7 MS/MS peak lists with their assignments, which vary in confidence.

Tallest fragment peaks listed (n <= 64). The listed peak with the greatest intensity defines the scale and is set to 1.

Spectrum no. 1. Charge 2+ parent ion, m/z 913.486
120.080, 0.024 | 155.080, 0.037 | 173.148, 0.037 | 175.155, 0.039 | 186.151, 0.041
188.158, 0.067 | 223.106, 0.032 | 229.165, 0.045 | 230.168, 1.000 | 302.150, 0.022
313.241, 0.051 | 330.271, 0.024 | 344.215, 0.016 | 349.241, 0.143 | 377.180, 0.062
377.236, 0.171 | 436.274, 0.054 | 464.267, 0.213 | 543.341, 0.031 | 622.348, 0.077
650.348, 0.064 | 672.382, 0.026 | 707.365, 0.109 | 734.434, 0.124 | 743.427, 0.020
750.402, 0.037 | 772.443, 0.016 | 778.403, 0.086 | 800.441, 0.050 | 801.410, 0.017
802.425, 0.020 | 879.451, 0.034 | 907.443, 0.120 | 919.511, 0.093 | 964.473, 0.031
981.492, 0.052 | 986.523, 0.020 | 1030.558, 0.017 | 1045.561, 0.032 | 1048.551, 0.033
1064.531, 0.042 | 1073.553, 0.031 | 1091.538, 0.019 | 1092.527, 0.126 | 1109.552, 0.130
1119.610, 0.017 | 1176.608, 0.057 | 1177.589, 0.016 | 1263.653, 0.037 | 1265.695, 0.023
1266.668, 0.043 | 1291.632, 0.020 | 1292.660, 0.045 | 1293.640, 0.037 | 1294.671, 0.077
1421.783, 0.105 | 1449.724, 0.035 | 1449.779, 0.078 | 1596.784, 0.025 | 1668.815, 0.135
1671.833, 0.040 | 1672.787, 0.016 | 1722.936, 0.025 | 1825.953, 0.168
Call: [TMT6plex]-FSWGAEGQK[TMT6plex]PGFG - 99%
Assignments:
120.080, 0.024 (imm. F) | 155.080, 0.037 (unassigned) | 173.148, 0.037 (unassigned) | 175.155, 0.039 (unassigned) | 186.151, 0.041 (unassigned)
188.158, 0.067 (unassigned) | 223.106, 0.032 (y2) | 229.165, 0.045 (unassigned) | 230.168, 1.000 (cleaved tag) | 302.150, 0.022 (int PGF)
313.241, 0.051 (unassigned) | 330.271, 0.024 (unassigned) | 344.215, 0.016 (unassigned) | 349.241, 0.143 (a1) | 377.180, 0.062 (y4)
377.236, 0.171 (b1) | 436.274, 0.054 (a2) | 464.267, 0.213 (b2) | 543.341, 0.031 (int GQK[TMT6plex]) | 622.348, 0.077 (a3)
650.348, 0.064 (b3) | 672.382, 0.026 (int EGQK[TMT6plex]) | 707.365, 0.109 (b4) | 734.434, 0.124 (y5) | 743.427, 0.020 (unassigned)
750.402, 0.037 (unassigned) | 772.443, 0.016 (unassigned) | 778.403, 0.086 (b5) | 800.441, 0.050 (unassigned) | 801.410, 0.017 (unassigned)
802.425, 0.020 (b11++) | 879.451, 0.034 (a6) | 907.443, 0.120 (b6) | 919.511, 0.093 (y7) | 964.473, 0.031 (b7)
981.492, 0.052 (unassigned) | 986.523, 0.020 (unassigned) | 1030.558, 0.017 (unassigned) | 1045.561, 0.032 (unassigned) | 1048.551, 0.033 (y8)
1064.531, 0.042 (a8) | 1073.553, 0.031 (unassigned) | 1091.538, 0.019 (unassigned) | 1092.527, 0.126 (b8) | 1109.552, 0.130 (unassigned)
1119.610, 0.017 (unassigned) | 1176.608, 0.057 (y10) | 1177.589, 0.016 (unassigned) | 1263.653, 0.037 (unassigned) | 1265.695, 0.023 (unassigned)
1266.668, 0.043 (unassigned) | 1291.632, 0.020 (unassigned) | 1292.660, 0.045 (unassigned) | 1293.640, 0.037 (unassigned) | 1294.671, 0.077 (unassigned)
1421.783, 0.105 (a9) | 1449.724, 0.035 (y12) | 1449.779, 0.078 (b9) | 1596.784, 0.025 (unassigned) | 1668.815, 0.135 (unassigned)
1671.833, 0.040 (unassigned) | 1672.787, 0.016 (unassigned) | 1722.936, 0.025 (unassigned) | 1825.953, 0.168 (precursor)

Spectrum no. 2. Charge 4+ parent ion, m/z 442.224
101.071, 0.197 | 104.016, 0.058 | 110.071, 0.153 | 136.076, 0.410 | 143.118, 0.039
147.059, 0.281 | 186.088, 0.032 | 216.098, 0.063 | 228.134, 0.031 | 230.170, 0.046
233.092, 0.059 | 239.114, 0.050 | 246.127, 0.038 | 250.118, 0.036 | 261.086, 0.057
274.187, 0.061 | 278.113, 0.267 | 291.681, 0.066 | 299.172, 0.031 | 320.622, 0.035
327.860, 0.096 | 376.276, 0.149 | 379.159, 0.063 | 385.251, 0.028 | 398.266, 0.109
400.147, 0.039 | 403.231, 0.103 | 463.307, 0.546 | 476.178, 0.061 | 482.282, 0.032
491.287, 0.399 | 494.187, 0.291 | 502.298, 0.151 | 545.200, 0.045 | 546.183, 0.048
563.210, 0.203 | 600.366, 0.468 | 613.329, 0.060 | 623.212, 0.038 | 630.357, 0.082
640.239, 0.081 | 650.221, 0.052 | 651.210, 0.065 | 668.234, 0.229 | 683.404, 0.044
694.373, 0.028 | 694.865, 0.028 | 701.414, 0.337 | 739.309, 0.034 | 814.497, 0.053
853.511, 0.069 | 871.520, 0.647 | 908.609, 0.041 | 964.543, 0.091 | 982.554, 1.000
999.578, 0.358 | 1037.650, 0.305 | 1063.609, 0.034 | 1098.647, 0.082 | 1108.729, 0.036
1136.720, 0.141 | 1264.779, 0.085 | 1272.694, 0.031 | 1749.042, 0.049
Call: YNTDC[Propionamide]VQGLTHSK[TMT6plex] - 99%
Assignments:
101.071, 0.197 (imm. Q) | 104.016, 0.058 (unassigned) | 110.071, 0.153 (imm. H) | 136.076, 0.410 (imm. Y) | 143.118, 0.039 (unassigned)
147.059, 0.281 (unassigned) | 186.088, 0.032 (int QG) | 216.098, 0.063 (int NT) | 228.134, 0.031 (int VQ) | 230.170, 0.046 (cleaved tag)
233.092, 0.059 (unassigned) | 239.114, 0.050 (int TH) | 246.127, 0.038 (unassigned) | 250.118, 0.036 (a2) | 261.086, 0.057 (b2-NH3)
274.187, 0.061 (unassigned) | 278.113, 0.267 (b2) | 291.681, 0.066 (y3-H2O++) | 299.172, 0.031 (int QGL) | 320.622, 0.035 (unassigned)
327.860, 0.096 (unassigned) | 376.276, 0.149 (y1) | 379.159, 0.063 (b3) | 385.251, 0.028 (unassigned) | 398.266, 0.109 (unassigned)
400.147, 0.039 (unassigned) | 403.231, 0.103 (unassigned) | 463.307, 0.546 (y2) | 476.178, 0.061 (b4-H2O) | 482.282, 0.032 (unassigned)
491.287, 0.399 (y7-H2O++) | 494.187, 0.291 (b4) | 502.298, 0.151 (unassigned) | 545.200, 0.045 (unassigned) | 546.183, 0.048 (unassigned)
563.210, 0.203 (unassigned) | 600.366, 0.468 (y3) | 613.329, 0.060 (unassigned) | 623.212, 0.038 (unassigned) | 630.357, 0.082 (unassigned)
640.239, 0.081 (a5) | 650.221, 0.052 (b5-H2O) | 651.210, 0.065 (b5-NH3) | 668.234, 0.229 (b5) | 683.404, 0.044 (y4-H2O)
694.373, 0.028 (unassigned) | 694.865, 0.028 (unassigned) | 701.414, 0.337 (y4) | 739.309, 0.034 (unassigned) | 814.497, 0.053 (y5)
853.511, 0.069 (y6-H2O) | 871.520, 0.647 (y6) | 908.609, 0.041 (unassigned) | 964.543, 0.091 (unassigned) | 982.554, 1.000 (y7-NH3)
999.578, 0.358 (y7) | 1037.650, 0.305 (unassigned) | 1063.609, 0.034 (unassigned) | 1098.647, 0.082 (y8) | 1108.729, 0.036 (unassigned)
1136.720, 0.141 (unassigned) | 1264.779, 0.085 (unassigned) | 1272.694, 0.031 (y9) | 1749.042, 0.049 (unassigned)

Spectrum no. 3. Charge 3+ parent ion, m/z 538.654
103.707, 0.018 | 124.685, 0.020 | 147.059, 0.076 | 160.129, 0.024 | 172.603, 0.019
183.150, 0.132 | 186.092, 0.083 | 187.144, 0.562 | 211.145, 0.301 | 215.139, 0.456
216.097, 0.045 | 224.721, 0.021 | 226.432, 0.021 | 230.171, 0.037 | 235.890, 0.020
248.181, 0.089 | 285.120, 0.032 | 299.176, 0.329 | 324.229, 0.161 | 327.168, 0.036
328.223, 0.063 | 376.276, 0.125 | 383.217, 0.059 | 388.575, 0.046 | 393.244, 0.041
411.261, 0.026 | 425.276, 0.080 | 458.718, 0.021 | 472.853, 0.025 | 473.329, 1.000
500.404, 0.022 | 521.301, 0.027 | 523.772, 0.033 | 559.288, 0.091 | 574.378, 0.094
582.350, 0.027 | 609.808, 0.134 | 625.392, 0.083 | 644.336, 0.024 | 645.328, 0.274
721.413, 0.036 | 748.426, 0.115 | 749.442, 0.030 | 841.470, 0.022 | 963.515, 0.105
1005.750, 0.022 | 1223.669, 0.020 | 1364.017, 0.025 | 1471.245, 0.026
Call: TIIPLISQC[Propionamide]TPK[TMT6plex] - 99%
Assignments:
103.707, 0.018 (unassigned) | 124.685, 0.020 (unassigned) | 147.059, 0.076 (unassigned) | 160.129, 0.024 (unassigned) | 172.603, 0.019 (unassigned)
183.150, 0.132 (int IP-CO) | 186.092, 0.083 (unassigned) | 187.144, 0.562 (a2) | 211.145, 0.301 (int IP) | 215.139, 0.456 (b2)
216.097, 0.045 (int SQ) | 224.721, 0.021 (unassigned) | 226.432, 0.021 (unassigned) | 230.171, 0.037 (cleaved tag) | 235.890, 0.020 (unassigned)
248.181, 0.089 (unassigned) | 285.120, 0.032 (unassigned) | 299.176, 0.329 (unassigned) | 324.229, 0.161 (int IIP) | 327.168, 0.036 (unassigned)
328.223, 0.063 (b3) | 376.276, 0.125 (y1) | 383.217, 0.059 (unassigned) | 388.575, 0.046 (unassigned) | 393.244, 0.041 (unassigned)
411.261, 0.026 (int PLIS) | 425.276, 0.080 (b4) | 458.718, 0.021 (unassigned) | 472.853, 0.025 (unassigned) | 473.329, 1.000 (y2)
500.404, 0.022 (unassigned) | 521.301, 0.027 (unassigned) | 523.772, 0.033 (unassigned) | 559.288, 0.091 (unassigned) | 574.378, 0.094 (y3)
582.350, 0.027 (unassigned) | 609.808, 0.134 (unassigned) | 625.392, 0.083 (unassigned) | 644.336, 0.024 (unassigned) | 645.328, 0.274 (unassigned)
721.413, 0.036 (unassigned) | 748.426, 0.115 (y4) | 749.442, 0.030 (unassigned) | 841.470, 0.022 (unassigned) | 963.515, 0.105 (y6)
1005.750, 0.022 (unassigned) | 1223.669, 0.020 (unassigned) | 1364.017, 0.025 (unassigned) | 1471.245, 0.026 (unassigned)

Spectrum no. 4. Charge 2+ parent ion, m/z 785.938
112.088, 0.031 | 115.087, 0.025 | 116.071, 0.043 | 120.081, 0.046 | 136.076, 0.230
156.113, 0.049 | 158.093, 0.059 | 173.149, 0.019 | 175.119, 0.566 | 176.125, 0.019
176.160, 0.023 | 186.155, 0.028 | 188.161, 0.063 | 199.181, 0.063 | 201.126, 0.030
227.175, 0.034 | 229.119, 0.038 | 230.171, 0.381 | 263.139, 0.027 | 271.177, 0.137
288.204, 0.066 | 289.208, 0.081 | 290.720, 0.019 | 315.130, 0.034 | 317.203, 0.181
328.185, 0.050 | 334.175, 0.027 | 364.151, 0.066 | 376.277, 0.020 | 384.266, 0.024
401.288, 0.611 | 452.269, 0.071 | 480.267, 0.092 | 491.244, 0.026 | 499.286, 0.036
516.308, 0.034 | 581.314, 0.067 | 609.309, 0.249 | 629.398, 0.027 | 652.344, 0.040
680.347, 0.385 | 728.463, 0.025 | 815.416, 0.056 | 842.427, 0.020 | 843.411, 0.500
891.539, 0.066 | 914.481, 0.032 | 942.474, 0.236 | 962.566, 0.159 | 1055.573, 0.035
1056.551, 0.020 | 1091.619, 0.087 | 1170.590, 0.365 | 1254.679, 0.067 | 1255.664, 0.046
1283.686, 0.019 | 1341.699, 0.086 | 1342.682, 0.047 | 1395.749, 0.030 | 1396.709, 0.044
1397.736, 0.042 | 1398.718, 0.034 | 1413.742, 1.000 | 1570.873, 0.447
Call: [TMT6plex]-SYEAYVLN[Deamidated]IIR - 99%
Assignments:
112.088, 0.031 (imm. R-NH3) | 115.087, 0.025 (unassigned) | 116.071, 0.043 (unassigned) | 120.081, 0.046 (unassigned) | 136.076, 0.230 (imm. Y)
156.113, 0.049 (unassigned) | 158.093, 0.059 (y1-NH3) | 173.149, 0.019 (unassigned) | 175.119, 0.566 (y1) | 176.125, 0.019 (unassigned)
176.160, 0.023 (unassigned) | 186.155, 0.028 (unassigned) | 188.161, 0.063 (unassigned) | 199.181, 0.063 (int II-CO) | 201.126, 0.030 (unassigned)
227.175, 0.034 (int II) | 229.119, 0.038 (int LN[Deamidated]) | 230.171, 0.381 (cleaved tag) | 263.139, 0.027 (int YV) | 271.177, 0.137 (y2-NH3)
288.204, 0.066 (y2) | 289.208, 0.081 (a1) | 290.720, 0.019 (unassigned) | 315.130, 0.034 (unassigned) | 317.203, 0.181 (b1)
328.185, 0.050 (int VLN[Deamidated]) | 334.175, 0.027 (int AYV) | 364.151, 0.066 (int YEA) | 376.277, 0.020 (unassigned) | 384.266, 0.024 (y3-NH3)
401.288, 0.611 (y3) | 452.269, 0.071 (a2) | 480.267, 0.092 (b2) | 491.244, 0.026 (unassigned) | 499.286, 0.036 (y4-NH3)
516.308, 0.034 (y4) | 581.314, 0.067 (a3) | 609.309, 0.249 (b3) | 629.398, 0.027 (y5) | 652.344, 0.040 (unassigned)
680.347, 0.385 (b4) | 728.463, 0.025 (y6) | 815.416, 0.056 (a5) | 842.427, 0.020 (unassigned) | 843.411, 0.500 (b5)
891.539, 0.066 (y7) | 914.481, 0.032 (a6) | 942.474, 0.236 (b6) | 962.566, 0.159 (y8) | 1055.573, 0.035 (b7)
1056.551, 0.020 (unassigned) | 1091.619, 0.087 (y9) | 1170.590, 0.365 (b8) | 1254.679, 0.067 (y10) | 1255.664, 0.046 (unassigned)
1283.686, 0.019 (b9) | 1341.699, 0.086 (unassigned) | 1342.682, 0.047 (unassigned) | 1395.749, 0.030 (unassigned) | 1396.709, 0.044 (unassigned)
1397.736, 0.042 (unassigned) | 1398.718, 0.034 (unassigned) | 1413.742, 1.000 (unassigned) | 1570.873, 0.447 (precursor)

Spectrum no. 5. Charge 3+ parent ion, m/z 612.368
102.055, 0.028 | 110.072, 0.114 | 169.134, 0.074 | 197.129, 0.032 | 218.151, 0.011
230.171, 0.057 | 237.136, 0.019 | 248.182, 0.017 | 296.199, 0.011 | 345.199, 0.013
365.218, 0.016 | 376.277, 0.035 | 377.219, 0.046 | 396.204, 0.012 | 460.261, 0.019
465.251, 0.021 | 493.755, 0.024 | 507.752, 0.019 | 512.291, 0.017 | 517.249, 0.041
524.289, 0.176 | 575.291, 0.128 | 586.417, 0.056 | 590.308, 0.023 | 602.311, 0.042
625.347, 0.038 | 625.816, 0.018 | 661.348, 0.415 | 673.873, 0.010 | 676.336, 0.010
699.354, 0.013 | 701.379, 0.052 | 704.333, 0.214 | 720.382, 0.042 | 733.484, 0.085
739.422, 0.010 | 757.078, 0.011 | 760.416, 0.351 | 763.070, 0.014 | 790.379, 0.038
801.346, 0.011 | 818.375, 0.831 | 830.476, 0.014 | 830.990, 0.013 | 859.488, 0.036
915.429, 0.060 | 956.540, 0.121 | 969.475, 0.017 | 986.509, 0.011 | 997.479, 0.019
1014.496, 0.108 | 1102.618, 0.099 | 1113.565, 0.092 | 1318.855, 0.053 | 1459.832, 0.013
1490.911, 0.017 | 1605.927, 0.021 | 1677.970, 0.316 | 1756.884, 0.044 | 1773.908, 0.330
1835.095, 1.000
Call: [TMT6plex]-DGN[Deamidated]LK[TMT6plex]DFPIK[TMT6plex] - 60% / none of these - 40%
Assignments:
102.055, 0.028 (unassigned) | 110.072, 0.114 (unassigned) | 169.134, 0.074 (unassigned) | 197.129, 0.032 (unassigned) | 218.151, 0.011 (unassigned)
230.171, 0.057 (cleaved tag) | 237.136, 0.019 (unassigned) | 248.182, 0.017 (unassigned) | 296.199, 0.011 (unassigned) | 345.199, 0.013 (b1)
365.218, 0.016 (unassigned) | 376.277, 0.035 (y1) | 377.219, 0.046 (unassigned) | 396.204, 0.012 (unassigned) | 460.261, 0.019 (unassigned)
465.251, 0.021 (unassigned) | 493.755, 0.024 (unassigned) | 507.752, 0.019 (unassigned) | 512.291, 0.017 (unassigned) | 517.249, 0.041 (b3)
524.289, 0.176 (unassigned) | 575.291, 0.128 (unassigned) | 586.417, 0.056 (y3) | 590.308, 0.023 (unassigned) | 602.311, 0.042 (unassigned)
625.347, 0.038 (b7++) | 625.816, 0.018 (unassigned) | 661.348, 0.415 (unassigned) | 673.873, 0.010 (b8++) | 676.336, 0.010 (unassigned)
699.354, 0.013 (unassigned) | 701.379, 0.052 (unassigned) | 704.333, 0.214 (unassigned) | 720.382, 0.042 (unassigned) | 733.484, 0.085 (y4)
739.422, 0.010 (unassigned) | 757.078, 0.011 (unassigned) | 760.416, 0.351 (unassigned) | 763.070, 0.014 (unassigned) | 790.379, 0.038 (unassigned)
801.346, 0.011 (unassigned) | 818.375, 0.831 (unassigned) | 830.476, 0.014 (unassigned) | 830.990, 0.013 (unassigned) | 859.488, 0.036 (unassigned)
915.429, 0.060 (unassigned) | 956.540, 0.121 (unassigned) | 969.475, 0.017 (unassigned) | 986.509, 0.011 (unassigned) | 997.479, 0.019 (unassigned)
1014.496, 0.108 (unassigned) | 1102.618, 0.099 (b6) | 1113.565, 0.092 (unassigned) | 1318.855, 0.053 (y7) | 1459.832, 0.013 (b9)
1490.911, 0.017 (y9) | 1605.927, 0.021 (unassigned) | 1677.970, 0.316 (unassigned) | 1756.884, 0.044 (unassigned) | 1773.908, 0.330 (unassigned)
1835.095, 1.000 (precursor)

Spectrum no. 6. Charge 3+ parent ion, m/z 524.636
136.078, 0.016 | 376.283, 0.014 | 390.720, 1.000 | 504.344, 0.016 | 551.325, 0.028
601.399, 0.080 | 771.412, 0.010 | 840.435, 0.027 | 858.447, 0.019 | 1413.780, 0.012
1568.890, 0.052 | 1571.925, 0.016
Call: [TMT6plex]-T[Dehydrated]THYGSLPQK[TMT6plex] - 40% / [TMT6plex]-TT[Dehydrated]HYGSLPQK[TMT6plex] - 40% / [TMT6plex]-TTHYGS[Dehydrated]LPQK[TMT6plex] - 10% / none of these - 10%
The fragments leave the site open.
Assignments, assuming the first:
136.078, 0.016 (imm. Y) | 376.283, 0.014 (y1) | 390.720, 1.000 (unassigned) | 504.344, 0.016 (y2) | 551.325, 0.028 (b3)
601.399, 0.080 (y3) | 771.412, 0.010 (b5) | 840.435, 0.027 (b6-H2O) | 858.447, 0.019 (b6) | 1413.780, 0.012 (unassigned)
1568.890, 0.052 (unassigned) | 1571.925, 0.016 (precursor)

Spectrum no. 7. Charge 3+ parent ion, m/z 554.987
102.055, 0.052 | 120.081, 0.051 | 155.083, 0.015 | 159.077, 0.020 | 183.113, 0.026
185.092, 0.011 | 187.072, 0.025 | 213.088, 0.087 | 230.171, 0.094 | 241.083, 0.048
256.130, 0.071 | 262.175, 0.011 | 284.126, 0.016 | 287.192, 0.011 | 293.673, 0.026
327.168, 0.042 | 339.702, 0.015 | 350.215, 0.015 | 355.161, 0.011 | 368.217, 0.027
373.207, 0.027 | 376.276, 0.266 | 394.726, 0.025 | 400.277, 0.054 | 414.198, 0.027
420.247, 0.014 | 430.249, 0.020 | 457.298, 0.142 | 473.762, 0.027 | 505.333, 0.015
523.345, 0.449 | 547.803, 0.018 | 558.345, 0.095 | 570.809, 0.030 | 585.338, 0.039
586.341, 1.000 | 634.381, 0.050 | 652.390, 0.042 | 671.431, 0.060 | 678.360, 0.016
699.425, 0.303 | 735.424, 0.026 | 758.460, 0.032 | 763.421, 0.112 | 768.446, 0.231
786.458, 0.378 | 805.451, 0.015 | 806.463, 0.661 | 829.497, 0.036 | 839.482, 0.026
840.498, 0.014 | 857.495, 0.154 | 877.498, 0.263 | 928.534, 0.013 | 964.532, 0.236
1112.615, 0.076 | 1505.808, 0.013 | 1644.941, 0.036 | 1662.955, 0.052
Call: [TMT6plex]-GLGEISAAT[Dehydrated]EFK[TMT6plex] - 90%
Assignments:
102.055, 0.052 (imm. E) | 120.081, 0.051 (imm. F) | 155.083, 0.015 (int AT[Dehydrated]) | 159.077, 0.020 (int SA) | 183.113, 0.026 (unassigned)
185.092, 0.011 (int T[Dehydrated]E-CO) | 187.072, 0.025 (int GE) | 213.088, 0.087 (int T[Dehydrated]E) | 230.171, 0.094 (cleaved tag) | 241.083, 0.048 (unassigned)
256.130, 0.071 (unassigned) | 262.175, 0.011 (y2++) | 284.126, 0.016 (int AT[Dehydrated]E) | 287.192, 0.011 (b1) | 293.673, 0.026 (unassigned)
327.168, 0.042 (unassigned) | 339.702, 0.015 (unassigned) | 350.215, 0.015 (unassigned) | 355.161, 0.011 (int AAT[Dehydrated]E) | 368.217, 0.027 (y4++)
373.207, 0.027 (unassigned) | 376.276, 0.266 (y1) | 394.726, 0.025 (y5-H2O++) | 400.277, 0.054 (b2) | 414.198, 0.027 (unassigned)
420.247, 0.014 (unassigned) | 430.249, 0.020 (y6-H2O++) | 457.298, 0.142 (b3) | 473.762, 0.027 (y7-H2O++) | 505.333, 0.015 (y2-H2O)
523.345, 0.449 (y2) | 547.803, 0.018 (unassigned) | 558.345, 0.095 (a4) | 570.809, 0.030 (unassigned) | 585.338, 0.039 (unassigned)
586.341, 1.000 (b4) | 634.381, 0.050 (y3-H2O) | 652.390, 0.042 (y3) | 671.431, 0.060 (a5) | 678.360, 0.016 (unassigned)
699.425, 0.303 (b5) | 735.424, 0.026 (y4) | 758.460, 0.032 (a6) | 763.421, 0.112 (unassigned) | 768.446, 0.231 (b6-H2O)
786.458, 0.378 (b6) | 805.451, 0.015 (unassigned) | 806.463, 0.661 (y5) | 829.497, 0.036 (a7) | 839.482, 0.026 (b7-H2O)
840.498, 0.014 (unassigned) | 857.495, 0.154 (b7) | 877.498, 0.263 (y6) | 928.534, 0.013 (b8) | 964.532, 0.236 (y7)
1112.615, 0.076 (unassigned) | 1505.808, 0.013 (unassigned) | 1644.941, 0.036 (unassigned) | 1662.955, 0.052 (precursor)

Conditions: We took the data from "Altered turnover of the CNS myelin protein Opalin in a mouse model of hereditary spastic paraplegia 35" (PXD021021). The sample was obtained from Mus musculus. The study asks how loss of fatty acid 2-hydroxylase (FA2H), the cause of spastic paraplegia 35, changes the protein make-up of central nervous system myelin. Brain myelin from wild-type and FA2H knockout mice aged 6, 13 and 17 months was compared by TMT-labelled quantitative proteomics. Digestion protease: trypsin. The spectra were recorded on LTQ Orbitrap Velos. The software merged each recognised isotope cluster into one peak at charge 1.